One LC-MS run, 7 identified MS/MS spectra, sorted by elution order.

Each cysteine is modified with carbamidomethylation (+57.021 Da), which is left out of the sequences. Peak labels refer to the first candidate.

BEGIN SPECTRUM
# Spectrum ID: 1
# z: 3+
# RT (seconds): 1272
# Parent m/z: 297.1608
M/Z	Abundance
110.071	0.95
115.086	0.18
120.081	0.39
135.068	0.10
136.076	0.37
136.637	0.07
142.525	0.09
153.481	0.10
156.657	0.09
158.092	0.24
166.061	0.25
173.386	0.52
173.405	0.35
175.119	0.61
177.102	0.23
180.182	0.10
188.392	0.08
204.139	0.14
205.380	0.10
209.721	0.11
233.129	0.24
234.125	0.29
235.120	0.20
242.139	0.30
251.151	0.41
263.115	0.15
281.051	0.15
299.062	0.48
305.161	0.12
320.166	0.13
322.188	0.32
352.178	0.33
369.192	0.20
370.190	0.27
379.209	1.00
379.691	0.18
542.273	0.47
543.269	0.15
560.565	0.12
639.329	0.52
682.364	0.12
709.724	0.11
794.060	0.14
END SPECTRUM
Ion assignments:
y1	175.119
y2	322.188
y3	379.209
y4	542.273
y5	639.329
y5++	320.166
b2	251.151
y1-NH3	158.092
y2-NH3	305.161
int(HP)	235.120
Imm-H	110.071
Imm-F	120.081
Imm-Y	136.076
Proposed peptides:
#1 IHPYGFR - 0.99
Backbone bonds with an ion: 5 of 6
Species: Ferrimicrobium acidiphilum

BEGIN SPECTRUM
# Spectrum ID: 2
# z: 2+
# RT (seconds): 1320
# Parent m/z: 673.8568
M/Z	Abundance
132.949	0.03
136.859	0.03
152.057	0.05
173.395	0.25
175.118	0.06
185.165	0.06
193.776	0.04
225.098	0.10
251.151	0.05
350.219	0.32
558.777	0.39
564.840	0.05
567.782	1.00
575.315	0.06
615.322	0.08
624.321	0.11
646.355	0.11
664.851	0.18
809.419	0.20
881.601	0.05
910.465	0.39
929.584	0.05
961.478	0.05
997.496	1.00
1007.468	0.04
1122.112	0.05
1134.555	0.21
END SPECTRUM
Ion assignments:
y1	175.118
y5	575.315
y6	646.355
y7	809.419
y8	910.465
y9	997.496
y10	1134.555
y10++	567.782
y11++	624.321
b3	350.219
y10-H2O++	558.777
y11-H2O++	615.322
a2	185.165
parent-H2O++	664.851
int(HS)	225.098
int(LH)	251.151
Proposed peptides:
#1 VLHSTYASEALR - 0.99
Backbone bonds with an ion: 8 of 11
Species: Ferrimicrobium acidiphilum

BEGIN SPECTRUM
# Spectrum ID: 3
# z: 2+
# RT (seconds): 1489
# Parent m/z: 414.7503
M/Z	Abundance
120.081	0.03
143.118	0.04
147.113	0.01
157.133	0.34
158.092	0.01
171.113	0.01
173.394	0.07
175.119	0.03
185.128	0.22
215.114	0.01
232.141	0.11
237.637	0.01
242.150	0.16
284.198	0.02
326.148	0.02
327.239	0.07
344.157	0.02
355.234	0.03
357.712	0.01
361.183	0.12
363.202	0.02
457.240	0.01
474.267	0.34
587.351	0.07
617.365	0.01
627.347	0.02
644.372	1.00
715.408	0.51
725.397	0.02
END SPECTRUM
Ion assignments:
y1	175.119
y2	232.141
y3	361.183
y4	474.267
y4++	237.637
y5	587.351
y6	644.372
y7	715.408
b2	185.128
b3	242.150
b4	355.234
y1-NH3	158.092
y2-NH3	215.114
y3-NH3	344.157
y4-NH3	457.240
y6-NH3	627.347
a2	157.133
a4	327.239
int(GL-CO)	143.118
int(GL)	171.113
int(GLI)	284.198
Proposed peptides:
#1 LAGLIEGR - 0.99
Backbone bonds with an ion: 7 of 7
Species: Ferrimicrobium acidiphilum

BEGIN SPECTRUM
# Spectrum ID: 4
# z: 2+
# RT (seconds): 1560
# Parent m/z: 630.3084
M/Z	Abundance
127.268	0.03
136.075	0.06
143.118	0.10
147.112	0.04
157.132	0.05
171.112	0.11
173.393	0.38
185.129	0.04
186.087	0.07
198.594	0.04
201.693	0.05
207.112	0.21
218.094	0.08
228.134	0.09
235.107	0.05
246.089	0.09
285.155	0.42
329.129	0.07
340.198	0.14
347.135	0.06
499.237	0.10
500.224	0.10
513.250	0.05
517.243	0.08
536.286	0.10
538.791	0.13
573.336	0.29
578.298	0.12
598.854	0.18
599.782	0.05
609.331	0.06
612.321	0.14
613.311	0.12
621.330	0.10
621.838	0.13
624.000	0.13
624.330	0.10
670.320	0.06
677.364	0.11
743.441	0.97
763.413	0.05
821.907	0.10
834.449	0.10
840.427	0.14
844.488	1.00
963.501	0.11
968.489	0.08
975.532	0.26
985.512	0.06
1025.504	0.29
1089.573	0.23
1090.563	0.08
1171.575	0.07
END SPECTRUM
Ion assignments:
y1	147.112
y5	578.298
y6	677.364
y7	840.427
y9	968.489
y10	1025.504
y10++	513.250
b2	235.107
a2	207.112
Imm-Y	136.075
Proposed peptides:
#1 AYGGAYVVMNSK - 0.90
Backbone bonds with an ion: 6 of 11
Species: Ferrimicrobium acidiphilum

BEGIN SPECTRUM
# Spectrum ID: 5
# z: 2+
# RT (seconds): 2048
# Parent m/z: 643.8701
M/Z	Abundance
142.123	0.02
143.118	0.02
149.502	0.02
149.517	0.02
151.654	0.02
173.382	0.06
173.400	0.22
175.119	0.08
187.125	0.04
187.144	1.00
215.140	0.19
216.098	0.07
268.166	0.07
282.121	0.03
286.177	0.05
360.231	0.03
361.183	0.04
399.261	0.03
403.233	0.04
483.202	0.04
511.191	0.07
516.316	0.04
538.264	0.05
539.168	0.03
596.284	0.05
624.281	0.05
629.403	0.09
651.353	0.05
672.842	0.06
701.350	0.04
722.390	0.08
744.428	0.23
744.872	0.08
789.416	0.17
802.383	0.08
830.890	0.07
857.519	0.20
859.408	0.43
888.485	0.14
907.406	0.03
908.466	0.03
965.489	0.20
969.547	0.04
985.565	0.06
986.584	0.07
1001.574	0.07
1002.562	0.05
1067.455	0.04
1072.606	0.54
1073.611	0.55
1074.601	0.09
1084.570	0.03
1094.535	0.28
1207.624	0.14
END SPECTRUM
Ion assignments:
y1	175.119
y3	403.233
y4	516.316
y5	629.403
y6	744.428
y7	857.519
y8	985.565
y9	1072.606
b2	215.140
a2	187.144
y9 iso1	1073.611
Proposed peptides:
#1 TISQIDILVER - 0.99
Backbone bonds with an ion: 8 of 10
Species: Ferrimicrobium acidiphilum
Likely also present: ATILVSEVIADR (2+), giving b3 286.177, y3 361.183, b4 399.261, y7 789.416, y8 888.485, y9 1001.574

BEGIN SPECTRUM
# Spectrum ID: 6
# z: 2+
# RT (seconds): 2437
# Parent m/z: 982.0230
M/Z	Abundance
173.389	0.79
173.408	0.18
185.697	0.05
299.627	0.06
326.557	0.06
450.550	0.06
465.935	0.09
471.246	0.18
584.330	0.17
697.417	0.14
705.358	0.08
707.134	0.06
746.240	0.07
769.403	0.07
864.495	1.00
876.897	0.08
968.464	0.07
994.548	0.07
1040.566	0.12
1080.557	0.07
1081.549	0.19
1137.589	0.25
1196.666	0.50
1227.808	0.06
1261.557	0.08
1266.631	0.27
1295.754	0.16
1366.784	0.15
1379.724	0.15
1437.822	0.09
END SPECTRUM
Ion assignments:
y8	864.495
y10	1080.557
y11	1137.589
y12	1266.631
y13	1379.724
b4	471.246
b5	584.330
b6	697.417
b10-H2O	1081.549
Proposed peptides:
#1 ELIDLIEGSEPPPPLSTR - 0.90
Backbone bonds with an ion: 6 of 17
Species: Ferrimicrobium acidiphilum

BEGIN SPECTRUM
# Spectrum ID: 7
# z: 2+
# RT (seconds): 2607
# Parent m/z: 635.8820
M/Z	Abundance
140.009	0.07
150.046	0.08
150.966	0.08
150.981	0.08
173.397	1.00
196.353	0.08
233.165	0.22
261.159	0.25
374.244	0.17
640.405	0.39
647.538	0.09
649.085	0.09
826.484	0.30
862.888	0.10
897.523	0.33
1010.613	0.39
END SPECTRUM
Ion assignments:
y6	640.405
y7	826.484
y8	897.523
y9	1010.613
b2	261.159
b3	374.244
a2	233.165
Proposed peptides:
#1 IFLAWPVSLPK - 0.90
Backbone bonds with an ion: 4 of 10
Species: Ferrimicrobium acidiphilum

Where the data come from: Sample species: Ferrimicrobium acidiphilum DSM 19497. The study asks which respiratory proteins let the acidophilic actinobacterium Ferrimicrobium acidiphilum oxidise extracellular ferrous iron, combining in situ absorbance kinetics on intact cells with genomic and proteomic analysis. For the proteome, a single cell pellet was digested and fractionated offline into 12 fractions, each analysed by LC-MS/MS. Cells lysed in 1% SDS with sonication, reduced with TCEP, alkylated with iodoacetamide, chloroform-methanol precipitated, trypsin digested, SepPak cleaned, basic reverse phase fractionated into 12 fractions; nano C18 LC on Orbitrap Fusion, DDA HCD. The sample: run type: fraction series; strain: DSM 19497; material: cells; fraction: basic reverse phase fraction 09. The sample was digested using trypsin. The measurements used Orbitrap Fusion as the mass spectrometer and HCD for fragmentation.